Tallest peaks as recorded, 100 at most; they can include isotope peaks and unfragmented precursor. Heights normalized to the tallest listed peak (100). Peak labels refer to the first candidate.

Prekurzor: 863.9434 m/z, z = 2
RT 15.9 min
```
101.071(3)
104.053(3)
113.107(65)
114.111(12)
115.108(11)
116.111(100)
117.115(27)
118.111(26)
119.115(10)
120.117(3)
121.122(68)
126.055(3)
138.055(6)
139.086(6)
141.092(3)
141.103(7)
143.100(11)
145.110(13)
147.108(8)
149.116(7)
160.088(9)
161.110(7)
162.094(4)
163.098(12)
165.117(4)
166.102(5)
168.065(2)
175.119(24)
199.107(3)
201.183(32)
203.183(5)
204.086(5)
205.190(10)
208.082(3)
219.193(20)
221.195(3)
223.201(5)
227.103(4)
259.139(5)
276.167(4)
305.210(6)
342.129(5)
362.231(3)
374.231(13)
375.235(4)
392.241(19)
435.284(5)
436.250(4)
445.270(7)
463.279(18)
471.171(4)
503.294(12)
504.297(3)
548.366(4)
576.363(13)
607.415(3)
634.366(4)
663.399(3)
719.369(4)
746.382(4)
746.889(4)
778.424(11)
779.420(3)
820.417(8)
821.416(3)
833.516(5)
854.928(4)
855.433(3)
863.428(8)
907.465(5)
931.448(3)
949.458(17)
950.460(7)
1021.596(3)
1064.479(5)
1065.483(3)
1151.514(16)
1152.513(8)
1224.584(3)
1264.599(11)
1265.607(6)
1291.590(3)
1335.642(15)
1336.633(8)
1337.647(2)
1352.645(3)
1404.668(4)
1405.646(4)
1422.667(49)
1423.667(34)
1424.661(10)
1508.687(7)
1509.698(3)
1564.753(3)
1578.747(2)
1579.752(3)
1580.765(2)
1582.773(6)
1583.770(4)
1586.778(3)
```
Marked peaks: 175.12 is y1+ +R, 276.17 is y2+ +T, 503.29 is y4+ +QV, 719.37 is y6+ +SE, 820.42 is y7+ +T, 949.46 is y8+ +E, 1064.48 is y9+ +D, 1151.51 is y10+ +S, 1264.60 is y11+ +L, 1335.64 is y12+ +A, 392.24 is b1+ +[iTRAQ8plex]-S, 463.28 is b2+ +A, 576.36 is b3+ +L, 663.40 is b4+ +S, 778.42 is b5+ +D, 907.47 is b6+ +E, 1224.58 is b9+ +TSE, 1352.65 is b10+ +Q, 259.14 is y2-NH3+, 931.45 is y8-H2O+, 445.27 is b2-H2O+, 435.28 is a2+, 548.37 is a3+, 854.93 is precursor-H2O++, 101.07 is Imm-Q, 305.21 is whole tag, 113.11 is tag reporter, 114.11 is tag reporter, 115.11 is tag reporter, 116.11 is tag reporter, 117.12 is tag reporter, 118.11 is tag reporter, 119.12 is tag reporter, 120.12 is tag reporter, 121.12 is tag reporter, 504.30 is y4+ iso1, 821.42 is y7+ iso1, 855.43 is precursor-H2O++ iso1, 950.46 is y8+ iso1, 1065.48 is y9+ iso1, 1152.51 is y10+ iso1, 1265.61 is y11+ iso1
Rank 1: [iTRAQ8plex]-SALSDETSEQVTR (confidence 99%)
Modifications: an iTRAQ 8-plex tag on the N-terminus
Precursor error: +2.0 ppm
Share of listed intensity explained: 59%
Cleavages seen: 11 of 12
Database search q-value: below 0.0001
Source protein: GA-binding protein alpha chain (A0A3Q1EC57)
Residues: 146-158
Observed mass: 1725.872 Da

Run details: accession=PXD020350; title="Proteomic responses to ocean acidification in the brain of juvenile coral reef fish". Derived from Acanthochromis polyacanthus. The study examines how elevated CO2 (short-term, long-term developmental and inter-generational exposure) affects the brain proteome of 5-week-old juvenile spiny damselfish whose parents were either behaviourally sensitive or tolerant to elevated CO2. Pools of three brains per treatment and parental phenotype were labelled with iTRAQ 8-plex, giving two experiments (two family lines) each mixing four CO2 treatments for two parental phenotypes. Protein cleavage by trypsin. Spectra were acquired on Q Exactive HF.